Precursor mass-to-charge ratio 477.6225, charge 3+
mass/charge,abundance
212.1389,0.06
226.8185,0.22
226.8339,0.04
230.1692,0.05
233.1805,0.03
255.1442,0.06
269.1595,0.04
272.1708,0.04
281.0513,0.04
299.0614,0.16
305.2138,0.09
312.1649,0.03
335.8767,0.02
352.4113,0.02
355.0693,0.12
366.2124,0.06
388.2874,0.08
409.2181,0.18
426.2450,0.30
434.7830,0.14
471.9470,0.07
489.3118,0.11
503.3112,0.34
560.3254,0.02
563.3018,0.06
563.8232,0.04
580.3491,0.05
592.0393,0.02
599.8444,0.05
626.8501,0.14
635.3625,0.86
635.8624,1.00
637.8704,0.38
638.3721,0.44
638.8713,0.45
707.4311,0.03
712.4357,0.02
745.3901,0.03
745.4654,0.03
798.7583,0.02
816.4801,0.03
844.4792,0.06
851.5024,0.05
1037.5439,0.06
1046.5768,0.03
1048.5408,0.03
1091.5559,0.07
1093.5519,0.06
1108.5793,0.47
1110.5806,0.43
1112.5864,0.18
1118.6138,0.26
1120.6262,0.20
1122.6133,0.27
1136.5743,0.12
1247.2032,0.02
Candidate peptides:
- (tmtpro)-MK(tmtpro)HPGPR	moderate
Annotated peaks: 272.1708 y2 | 426.2450 y4 | 563.3018 y5 | 434.7830 b2²⁺ | 503.3112 b3²⁺ | 580.3491 b5²⁺ | 255.1442 y2-NH3 | 312.1649 y3-NH3 | 409.2181 y4-NH3 | 471.9470 prec-NH3³⁺ | 305.2138 whole tag

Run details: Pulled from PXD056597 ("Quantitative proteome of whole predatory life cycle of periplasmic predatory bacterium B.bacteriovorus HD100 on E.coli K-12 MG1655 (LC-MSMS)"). organism=Bdellovibrio bacteriovorus HD100. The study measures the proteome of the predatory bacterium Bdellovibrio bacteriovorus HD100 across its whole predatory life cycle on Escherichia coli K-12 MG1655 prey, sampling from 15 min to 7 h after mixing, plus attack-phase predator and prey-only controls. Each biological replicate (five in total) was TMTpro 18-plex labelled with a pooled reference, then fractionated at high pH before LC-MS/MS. Sample details: strain: HD100 and K-12 MG1655; material: cell pellet; genotype: wild type; medium: Ca/HEPES buffer. Digestion enzyme: trypsin. Spectrometer: Orbitrap Fusion Lumos.